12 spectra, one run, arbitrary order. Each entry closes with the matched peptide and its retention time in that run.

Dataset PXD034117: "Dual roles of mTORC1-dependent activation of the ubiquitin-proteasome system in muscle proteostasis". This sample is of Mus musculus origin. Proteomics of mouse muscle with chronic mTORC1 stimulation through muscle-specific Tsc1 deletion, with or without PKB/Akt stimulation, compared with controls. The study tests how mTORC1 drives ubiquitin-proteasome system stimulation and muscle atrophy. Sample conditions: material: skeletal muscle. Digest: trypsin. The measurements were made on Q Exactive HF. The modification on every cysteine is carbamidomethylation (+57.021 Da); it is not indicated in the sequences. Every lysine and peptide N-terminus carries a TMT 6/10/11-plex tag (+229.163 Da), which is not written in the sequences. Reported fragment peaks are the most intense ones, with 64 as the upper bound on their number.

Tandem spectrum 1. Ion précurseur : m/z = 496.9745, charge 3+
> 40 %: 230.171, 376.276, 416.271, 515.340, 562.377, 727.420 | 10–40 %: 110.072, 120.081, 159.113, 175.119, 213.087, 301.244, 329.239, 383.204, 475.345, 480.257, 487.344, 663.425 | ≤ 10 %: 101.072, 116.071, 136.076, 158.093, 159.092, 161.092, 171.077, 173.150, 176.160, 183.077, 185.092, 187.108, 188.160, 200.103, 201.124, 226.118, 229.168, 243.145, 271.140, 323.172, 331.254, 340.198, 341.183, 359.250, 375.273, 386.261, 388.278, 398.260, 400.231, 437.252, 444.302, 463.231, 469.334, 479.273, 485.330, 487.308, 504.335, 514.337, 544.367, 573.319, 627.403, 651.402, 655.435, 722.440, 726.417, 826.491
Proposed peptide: VSVPDVTSVK
Assignment confidence: 99%
Assigned peaks: 727.420 (b5+); 376.276 (y1+); 515.340 (b3+); 230.171 (cleaved tag); 416.271 (b2+); 562.377 (y3+); 475.345 (y2+); 487.344 (a3+); 213.087 (int. PD); 329.239 (b1+); 663.425 (y4+); 301.244 (a1+); 159.113 (int. SV-CO); 479.273 (y7-NH3++); 398.260 (b2-H2O+); 185.092 (int. PD-CO); 826.491 (b6+); 388.278 (a2+); 359.250 (y1-NH3+); 544.367 (y3-H2O+); 201.124 (int. VT); 187.108 (int. SV)
Recorded at 52.7 min

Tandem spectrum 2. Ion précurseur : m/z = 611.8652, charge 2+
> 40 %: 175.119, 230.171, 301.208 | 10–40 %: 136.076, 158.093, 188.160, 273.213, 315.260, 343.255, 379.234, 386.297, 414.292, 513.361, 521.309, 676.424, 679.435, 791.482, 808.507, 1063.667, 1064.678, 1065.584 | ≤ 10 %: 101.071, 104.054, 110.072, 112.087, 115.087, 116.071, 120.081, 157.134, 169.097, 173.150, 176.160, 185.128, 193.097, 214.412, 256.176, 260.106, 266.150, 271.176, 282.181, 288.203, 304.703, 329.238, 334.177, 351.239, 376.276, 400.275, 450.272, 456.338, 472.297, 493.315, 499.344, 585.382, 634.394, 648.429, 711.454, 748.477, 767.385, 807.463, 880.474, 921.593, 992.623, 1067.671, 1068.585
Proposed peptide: ILGYMQLR
Assignment confidence: 99%
Assigned peaks: 230.171 (cleaved tag); 175.119 (y1+); 676.424 (b4+); 513.361 (b3+); 343.255 (b1+); 136.076 (imm Y); 158.093 (y1-NH3+); 315.260 (a1+); 104.054 (imm M); 880.474 (y7+); 648.429 (a4+); 271.176 (y2-NH3+); 807.463 (b5+); 767.385 (y6+); 112.087 (imm R-NH3); 334.177 (int. LGY); 101.071 (imm Q); 288.203 (y2+); 456.338 (b2+)
Another precursor seems to contribute: ALPPALAALR/2 at m/z 611.40, with 414.292 (b2+); 679.435 (b5+); 711.454 (y7+); 808.507 (y8+); 921.593 (y9+)
Recorded at 69.3 min

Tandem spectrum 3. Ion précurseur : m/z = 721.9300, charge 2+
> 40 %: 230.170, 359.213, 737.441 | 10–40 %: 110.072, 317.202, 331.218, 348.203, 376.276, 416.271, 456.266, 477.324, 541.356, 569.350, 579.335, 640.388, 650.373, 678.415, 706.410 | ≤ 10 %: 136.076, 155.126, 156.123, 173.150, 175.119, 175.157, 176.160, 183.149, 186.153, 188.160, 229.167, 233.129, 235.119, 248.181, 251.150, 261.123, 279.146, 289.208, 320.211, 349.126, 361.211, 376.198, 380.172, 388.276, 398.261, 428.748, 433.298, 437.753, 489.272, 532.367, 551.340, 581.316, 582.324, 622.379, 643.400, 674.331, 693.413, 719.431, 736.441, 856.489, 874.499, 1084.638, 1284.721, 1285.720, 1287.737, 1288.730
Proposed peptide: EPIHPYTK
Assignment confidence: 99%
Assigned peaks: 737.441 (y4+); 230.170 (cleaved tag); 359.213 (b1+); 110.072 (imm H); 331.218 (a1+); 569.350 (b3+); 477.324 (y2+); 541.356 (a3+); 456.266 (b2+); 376.276 (y1+); 706.410 (b4+); 678.415 (a4+); 640.388 (y3+); 348.203 (int. PIH); 428.748 (y5-H2O++); 551.340 (b3-H2O+); 1084.638 (y7+); 856.489 (y5-H2O+); 874.499 (y5+); 235.119 (int. HP); 622.379 (y3-H2O+); 136.076 (imm Y); 719.431 (y4-H2O+); 233.129 (int. PY-CO); 251.150 (int. IH); 437.753 (y5++); 261.123 (int. PY)
Recorded at 29.6 min

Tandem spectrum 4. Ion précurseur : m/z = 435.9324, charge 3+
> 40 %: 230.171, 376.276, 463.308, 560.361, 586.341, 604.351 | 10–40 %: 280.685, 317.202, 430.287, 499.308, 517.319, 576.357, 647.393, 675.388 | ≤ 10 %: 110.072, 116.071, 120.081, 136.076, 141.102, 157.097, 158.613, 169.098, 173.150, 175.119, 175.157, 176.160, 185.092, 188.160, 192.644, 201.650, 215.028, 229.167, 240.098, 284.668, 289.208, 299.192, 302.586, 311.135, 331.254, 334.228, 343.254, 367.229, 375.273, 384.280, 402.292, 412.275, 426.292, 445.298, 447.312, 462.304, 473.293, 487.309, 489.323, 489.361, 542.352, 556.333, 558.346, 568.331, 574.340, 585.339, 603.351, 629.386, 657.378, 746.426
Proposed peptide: SISSAAPSK
Assignment confidence: 99%
Assigned peaks: 463.308 (y2+); 604.351 (b4+); 586.341 (b4-H2O+); 560.361 (y3+); 376.276 (y1+); 230.171 (cleaved tag); 675.388 (b5+); 517.319 (b3+); 317.202 (b1+); 430.287 (b2+); 647.393 (a5+); 576.357 (a4+); 280.685 (y3++); 499.308 (b3-H2O+); 657.378 (b5-H2O+); 402.292 (a2+); 157.097 (int. PS-CO); 289.208 (a1+); 445.298 (y2-H2O+); 542.352 (y3-H2O+); 746.426 (b6+); 185.092 (int. PS); 489.323 (a3+); 412.275 (b2-H2O+); 169.098 (int. AP); 141.102 (int. AP-CO)
Recorded at 28.8 min

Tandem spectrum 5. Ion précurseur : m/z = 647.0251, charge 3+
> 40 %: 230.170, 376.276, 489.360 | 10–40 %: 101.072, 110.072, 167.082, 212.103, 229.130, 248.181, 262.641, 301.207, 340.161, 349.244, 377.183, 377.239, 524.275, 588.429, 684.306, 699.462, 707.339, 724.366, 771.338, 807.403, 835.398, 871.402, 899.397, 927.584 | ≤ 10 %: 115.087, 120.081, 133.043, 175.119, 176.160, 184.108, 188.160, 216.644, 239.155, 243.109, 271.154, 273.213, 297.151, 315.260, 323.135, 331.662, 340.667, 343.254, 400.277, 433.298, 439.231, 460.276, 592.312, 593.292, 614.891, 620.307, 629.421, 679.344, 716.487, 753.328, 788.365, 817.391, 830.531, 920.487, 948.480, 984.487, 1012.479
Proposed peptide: FM[Oxidation]CSQLPNQVLK
Assignment confidence: 99%
Assigned peaks: 230.170 (cleaved tag); 489.360 (y2+); 376.276 (y1+); 835.398 (b5-CH4SO+); 899.397 (b5+); 212.103 (int. PN); 588.429 (y3+); 340.161 (int. PNQ); 377.239 (b1+); 524.275 (b2+); 101.072 (imm Q); 927.584 (y6+); 707.339 (b4-CH4SO+); 349.244 (a1+); 871.402 (a5+); 684.306 (b3+); 771.338 (b4+); 699.462 (y4-NH3+); 948.480 (b6-CH4SO+); 620.307 (b3-CH4SO+); 830.531 (y5+); 243.109 (int. NQ); 1012.479 (b6+); 120.081 (imm F); 460.276 (b2-CH4SO+); 716.487 (y4+); 184.108 (int. PN-CO); 133.043 (imm C(cam)); 439.231 (int. PNQV); 984.487 (a6+); 753.328 (b4-H2O+)
Recorded at 59.3 min

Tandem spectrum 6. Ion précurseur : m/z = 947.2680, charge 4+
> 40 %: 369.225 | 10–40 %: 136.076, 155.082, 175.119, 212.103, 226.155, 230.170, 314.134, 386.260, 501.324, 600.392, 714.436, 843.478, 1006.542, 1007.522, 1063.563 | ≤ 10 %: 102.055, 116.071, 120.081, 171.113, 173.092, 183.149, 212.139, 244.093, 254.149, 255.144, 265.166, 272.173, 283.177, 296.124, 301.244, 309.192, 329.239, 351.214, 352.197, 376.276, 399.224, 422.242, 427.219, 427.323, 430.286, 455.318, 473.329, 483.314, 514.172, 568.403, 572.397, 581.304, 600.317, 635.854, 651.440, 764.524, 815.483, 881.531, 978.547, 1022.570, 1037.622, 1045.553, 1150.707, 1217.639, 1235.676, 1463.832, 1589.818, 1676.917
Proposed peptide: VTAVNEYGPGVPTDIPKPVLASDPLSEPDPPR
Assignment confidence: 99%
Assigned peaks: 369.225 (y3+); 843.478 (b6+); 155.082 (int. GP); 175.119 (y1+); 600.392 (b4+); 136.076 (imm Y); 230.170 (cleaved tag); 1007.522 (y9+); 501.324 (b3+); 1063.563 (b8+); 714.436 (b5+); 314.134 (int. PTD); 1006.542 (b7+); 212.103 (int. GPG); 455.318 (int. PK); 329.239 (b1+); 430.286 (b2+); 352.197 (y3-NH3+); 881.531 (int. PTDIPK); 351.214 (y3-H2O+); 815.483 (a6+); 296.124 (int. PTD-H2O); 173.092 (int. TA); 1022.570 (y17++); 102.055 (imm E); 978.547 (a7+); 1589.818 (y15+); 651.440 (int. PKPV); 581.304 (y5+); 301.244 (a1+); 1045.553 (b8-H2O+); 764.524 (int. PKPVL); 1217.639 (b10+); 427.219 (int. PTDI); 244.093 (int. NE); 568.403 (int. IPK); 473.329 (a3+); 254.149 (int. PGV); 483.314 (b3-H2O+); 272.173 (y2+); 255.144 (y2-NH3+); 572.397 (a4+); 427.323 (int. PK-CO); 171.113 (int. AV); 1235.676 (y21++)
Recorded at 79.7 min

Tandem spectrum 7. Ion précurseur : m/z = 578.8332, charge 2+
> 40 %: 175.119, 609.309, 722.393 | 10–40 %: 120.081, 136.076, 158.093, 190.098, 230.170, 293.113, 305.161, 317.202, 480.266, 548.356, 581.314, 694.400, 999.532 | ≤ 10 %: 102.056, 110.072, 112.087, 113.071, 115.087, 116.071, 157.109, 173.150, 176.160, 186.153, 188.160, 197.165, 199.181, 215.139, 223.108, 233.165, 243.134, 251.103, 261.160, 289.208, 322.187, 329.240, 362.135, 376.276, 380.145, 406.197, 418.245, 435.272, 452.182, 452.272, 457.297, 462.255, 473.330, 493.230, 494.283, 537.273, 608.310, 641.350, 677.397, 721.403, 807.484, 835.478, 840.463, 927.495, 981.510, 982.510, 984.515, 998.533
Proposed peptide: SYEIIFR
Assignment confidence: 99%
Assigned peaks: 609.309 (b3+); 175.119 (y1+); 722.393 (b4+); 120.081 (imm F); 230.170 (cleaved tag); 136.076 (imm Y); 581.314 (a3+); 305.161 (y2-NH3+); 480.266 (b2+); 548.356 (y4+); 293.113 (int. YE); 158.093 (y1-NH3+); 694.400 (a4+); 317.202 (b1+); 112.087 (imm R-NH3); 322.187 (y2+); 835.478 (b5+); 840.463 (y6+); 102.056 (imm E); 233.165 (int. IF-CO); 435.272 (y3+); 677.397 (y5+); 452.272 (a2+); 418.245 (y3-NH3+); 289.208 (a1+); 406.197 (int. YEI); 261.160 (int. IF); 243.134 (int. EI); 157.109 (y1-H2O+); 215.139 (int. EI-CO); 807.484 (a5+); 462.255 (b2-H2O+)
Recorded at 59.7 min

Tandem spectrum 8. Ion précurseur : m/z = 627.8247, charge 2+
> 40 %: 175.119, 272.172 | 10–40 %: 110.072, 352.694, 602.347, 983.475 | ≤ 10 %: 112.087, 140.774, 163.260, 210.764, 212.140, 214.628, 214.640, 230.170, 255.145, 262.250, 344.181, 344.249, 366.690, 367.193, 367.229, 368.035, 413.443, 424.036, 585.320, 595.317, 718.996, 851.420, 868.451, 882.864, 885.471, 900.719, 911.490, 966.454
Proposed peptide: RTDHEDPR
Assignment confidence: 95%
Assigned peaks: 272.172 (y2+); 175.119 (y1+); 983.475 (b6+); 602.347 (b3+); 110.072 (imm H); 230.170 (cleaved tag); 585.320 (b3-NH3+); 868.451 (b5+); 255.145 (y2-NH3+); 851.420 (b5-NH3+); 112.087 (imm R-NH3); 966.454 (b6-NH3+)
Recorded at 11.3 min

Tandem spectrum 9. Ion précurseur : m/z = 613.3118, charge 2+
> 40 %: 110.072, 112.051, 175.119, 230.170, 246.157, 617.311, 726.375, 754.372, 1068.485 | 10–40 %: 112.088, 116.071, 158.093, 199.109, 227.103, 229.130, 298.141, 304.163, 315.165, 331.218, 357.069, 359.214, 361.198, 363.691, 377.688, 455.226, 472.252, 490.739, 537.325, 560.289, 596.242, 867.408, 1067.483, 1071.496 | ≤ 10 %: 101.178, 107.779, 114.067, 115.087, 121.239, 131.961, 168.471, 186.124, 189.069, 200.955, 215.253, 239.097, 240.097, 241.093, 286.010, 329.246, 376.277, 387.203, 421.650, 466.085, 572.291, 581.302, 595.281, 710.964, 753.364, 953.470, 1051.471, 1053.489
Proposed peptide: ENSGHPEAR
Assignment confidence: 99%
Assigned peaks: 175.119 (y1+); 110.072 (imm H); 246.157 (y2+); 726.375 (a5+); 230.170 (cleaved tag); 617.311 (b4+); 754.372 (b5+); 227.103 (int. PE); 867.408 (y8+); 112.088 (imm R-NH3); 298.141 (int. PEA); 455.226 (y4-NH3+); 158.093 (y1-NH3+); 560.289 (b3+); 472.252 (y4+); 199.109 (int. PE-CO); 331.218 (a1+); 359.214 (b1+); 377.688 (b5++); 229.130 (y2-NH3+); 490.739 (b7++); 753.364 (y7+)
Recorded at 13.8 min

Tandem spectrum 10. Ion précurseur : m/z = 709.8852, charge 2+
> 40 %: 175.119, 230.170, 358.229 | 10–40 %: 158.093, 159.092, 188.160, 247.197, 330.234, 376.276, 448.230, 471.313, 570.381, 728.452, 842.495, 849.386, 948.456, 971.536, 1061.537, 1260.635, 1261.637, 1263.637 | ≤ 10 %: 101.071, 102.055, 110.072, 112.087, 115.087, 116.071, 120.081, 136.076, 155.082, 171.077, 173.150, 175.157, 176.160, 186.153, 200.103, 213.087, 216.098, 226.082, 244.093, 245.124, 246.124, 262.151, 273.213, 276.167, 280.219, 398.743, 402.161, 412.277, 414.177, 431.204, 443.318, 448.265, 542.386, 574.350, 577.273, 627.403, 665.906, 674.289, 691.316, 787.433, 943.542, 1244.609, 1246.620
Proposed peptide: QLVGTNEWSR
Assignment confidence: 99%
Assigned peaks: 230.170 (cleaved tag); 358.229 (b1+); 175.119 (y1+); 471.313 (b2+); 159.092 (imm W); 330.234 (a1+); 570.381 (b3+); 448.230 (y3+); 1061.537 (y9+); 971.536 (b7+); 842.495 (b6+); 728.452 (b5+); 158.093 (y1-NH3+); 948.456 (y8+); 849.386 (y7+); 245.124 (y2-NH3+); 627.403 (b4+); 443.318 (a2+); 112.087 (imm R-NH3); 244.093 (int. NE); 431.204 (y3-NH3+); 691.316 (y5+); 262.151 (y2+); 577.273 (y4+); 674.289 (y5-NH3+); 943.542 (a7+); 216.098 (int. TN); 226.082 (int. NE-H2O); 542.386 (a3+); 102.055 (imm E); 402.161 (int. GTNE); 101.071 (imm Q)
Recorded at 44.7 min

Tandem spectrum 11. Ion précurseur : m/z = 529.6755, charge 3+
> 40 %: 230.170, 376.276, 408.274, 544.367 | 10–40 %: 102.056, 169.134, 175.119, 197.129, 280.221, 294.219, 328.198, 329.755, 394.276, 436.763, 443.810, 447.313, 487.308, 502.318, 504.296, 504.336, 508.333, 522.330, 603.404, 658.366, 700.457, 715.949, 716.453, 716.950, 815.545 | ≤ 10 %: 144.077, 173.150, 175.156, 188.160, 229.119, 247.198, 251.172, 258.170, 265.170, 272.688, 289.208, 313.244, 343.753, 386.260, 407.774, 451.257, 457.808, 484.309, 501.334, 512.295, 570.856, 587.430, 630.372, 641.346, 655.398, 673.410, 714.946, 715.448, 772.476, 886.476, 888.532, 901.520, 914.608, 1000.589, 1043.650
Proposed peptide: KVEVEPAK
Assignment confidence: 99%
Assigned peaks: 230.170 (cleaved tag); 376.276 (y1+); 408.274 (b3++); 544.367 (y3+); 447.313 (y2+); 522.330 (b5++); 815.545 (b3+); 294.219 (b1++); 102.056 (imm E); 457.808 (b4++); 587.430 (b1+); 673.410 (y4+); 343.753 (b2++); 772.476 (y5+); 914.608 (b4+); 655.398 (y4-H2O+); 1000.589 (y7+); 570.856 (b6++); 901.520 (y6+); 272.688 (y3++); 1043.650 (b5+)
Recorded at 36.1 min

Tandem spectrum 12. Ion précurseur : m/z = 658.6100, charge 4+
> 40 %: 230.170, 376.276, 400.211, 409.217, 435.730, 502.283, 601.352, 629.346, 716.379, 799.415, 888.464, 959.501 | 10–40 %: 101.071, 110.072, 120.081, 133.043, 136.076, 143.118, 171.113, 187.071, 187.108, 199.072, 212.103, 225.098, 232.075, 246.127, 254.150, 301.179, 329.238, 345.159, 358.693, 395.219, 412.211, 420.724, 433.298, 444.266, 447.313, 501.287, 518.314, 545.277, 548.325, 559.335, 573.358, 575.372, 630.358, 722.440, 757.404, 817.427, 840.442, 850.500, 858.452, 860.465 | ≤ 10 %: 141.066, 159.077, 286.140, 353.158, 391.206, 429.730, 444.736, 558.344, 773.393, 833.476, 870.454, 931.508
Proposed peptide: VDGQQTIIACIESHQFQAK
Assignment confidence: 99%
Assigned peaks: 601.352 (a4+); 230.170 (cleaved tag); 629.346 (b4+); 376.276 (y1+); 447.313 (y2+); 722.440 (y4+); 110.072 (imm H); 120.081 (imm F); 840.442 (b6-H2O+); 444.266 (b2+); 757.404 (b5+); 850.500 (y5+); 501.287 (b3+); 575.372 (y3+); 858.452 (b6+); 101.071 (imm Q); 345.159 (int. IAC); 133.043 (imm C(cam)); 329.238 (b1+); 353.158 (int. SHQ); 833.476 (y5-NH3+); 558.344 (y3-NH3+)
Recorded at 69.9 min